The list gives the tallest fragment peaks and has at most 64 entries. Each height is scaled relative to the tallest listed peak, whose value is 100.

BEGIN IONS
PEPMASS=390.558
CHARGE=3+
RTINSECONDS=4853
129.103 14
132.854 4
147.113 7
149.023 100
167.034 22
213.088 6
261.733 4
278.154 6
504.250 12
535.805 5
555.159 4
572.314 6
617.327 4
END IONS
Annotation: 129.103 (y1-H2O), 504.250 (y4), 147.113 (y1), 278.154 (y2), 535.805 (y9++)
Peptide: VPDIKLPEMK (99%)
PTMs: none; Molecular formula: C53H92N12O15S; Calculated monoisotopic mass: 1168.6526 Da; Precursor neutral mass: 1168.652 Da; Order taken from the database: P2-L6, P7-E8

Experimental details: Organism(s): Mus musculus. The protein sample was treated with trypsin for digestion. Instrument: Orbitrap Exploris 480; fragmentation: HCD.